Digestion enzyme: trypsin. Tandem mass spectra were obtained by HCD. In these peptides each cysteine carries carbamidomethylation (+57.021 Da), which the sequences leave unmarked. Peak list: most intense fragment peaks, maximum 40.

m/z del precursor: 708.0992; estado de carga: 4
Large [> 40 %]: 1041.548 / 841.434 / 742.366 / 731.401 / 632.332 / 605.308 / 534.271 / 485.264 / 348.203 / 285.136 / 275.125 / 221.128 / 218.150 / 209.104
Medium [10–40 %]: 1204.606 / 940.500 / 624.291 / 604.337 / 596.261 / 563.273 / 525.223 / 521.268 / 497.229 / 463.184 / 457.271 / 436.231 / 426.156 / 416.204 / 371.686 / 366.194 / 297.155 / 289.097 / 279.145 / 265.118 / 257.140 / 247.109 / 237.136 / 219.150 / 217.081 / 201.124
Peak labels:
- 218.150: y2 +AK
- 534.271: y5 +GCV
- 605.308: y6 +A
- 742.366: y7 +H
- 371.686: y7^2
- 841.434: y8 +V
- 940.500: y9 +V
- 1041.548: y10 +T
- 1204.606: y11 +Y
- 201.124: y2-NH3
- 289.097: int. AGC
- 348.203: int. PIH
- 426.156: int. HAGC
- 485.264: int. PIHH
- 632.332: int. PIHHF
- 731.401: int. PIHHFV
Match: GQPIHHFVGTSTFSEYTVVHAGCVAK 90%
Modified residues: only the fixed ones | Molecular formula: C127H189N35O37S | Precursor mass error: -1.0 ppm | Cleavages seen: 8 of 25 | Neutral mass: 2828.368 Da | Residues the ladder does not order: G1-E15, G22-V24, A25-K26